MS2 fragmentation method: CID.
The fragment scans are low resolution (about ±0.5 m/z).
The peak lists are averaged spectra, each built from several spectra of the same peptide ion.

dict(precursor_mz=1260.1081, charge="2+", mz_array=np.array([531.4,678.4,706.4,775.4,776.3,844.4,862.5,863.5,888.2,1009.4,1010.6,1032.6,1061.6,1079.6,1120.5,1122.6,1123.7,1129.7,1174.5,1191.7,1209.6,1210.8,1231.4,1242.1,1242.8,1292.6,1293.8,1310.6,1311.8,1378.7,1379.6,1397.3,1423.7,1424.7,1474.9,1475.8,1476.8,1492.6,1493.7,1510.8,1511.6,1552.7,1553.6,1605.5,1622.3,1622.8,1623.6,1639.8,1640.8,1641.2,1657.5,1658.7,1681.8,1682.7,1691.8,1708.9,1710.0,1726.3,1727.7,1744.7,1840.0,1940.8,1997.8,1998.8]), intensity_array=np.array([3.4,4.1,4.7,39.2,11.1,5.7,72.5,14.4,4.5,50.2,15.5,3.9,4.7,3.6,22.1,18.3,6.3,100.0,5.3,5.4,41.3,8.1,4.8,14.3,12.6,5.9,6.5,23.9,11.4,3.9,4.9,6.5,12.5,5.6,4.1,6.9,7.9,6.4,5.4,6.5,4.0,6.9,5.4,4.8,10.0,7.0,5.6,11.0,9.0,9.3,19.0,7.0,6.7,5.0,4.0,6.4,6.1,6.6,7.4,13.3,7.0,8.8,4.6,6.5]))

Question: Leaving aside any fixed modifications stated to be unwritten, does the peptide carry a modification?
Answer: No modification to report.

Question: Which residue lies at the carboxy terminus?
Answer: Arginine, i.e. R.

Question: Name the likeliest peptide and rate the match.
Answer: NFPYGTSAEELTSLFSPFGELGR, probability 0.99

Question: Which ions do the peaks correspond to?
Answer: 1129.7 y21^2; 862.5 y8; 1009.4 y9; 1209.6 y11; 775.4 y7; 1310.6 y12 or b12; 1120.5 y21-H2O^2; 1657.5 b15; 1122.6 y10; 1010.6 y9 13C; 863.5 y8 13C; 1744.7 b16; 1423.7 y13; 776.3 y7 13C; 1639.8 b15-H2O; 1940.8 y18; 1727.7 b16-NH3; 1658.7 b15 13C; 1840.0 y17; 1552.7 y14; 1681.8 y15; 1510.8 b14; 1998.8 y19 13C; 1492.6 b14-H2O; 1123.7 y10 13C; 844.4 y8-H2O; 1424.7 y13 13C; 1553.6 y14 13C; 1682.7 y15 13C; 1379.6 b13-H2O; 1997.8 y19; 678.4 y6; 531.4 y5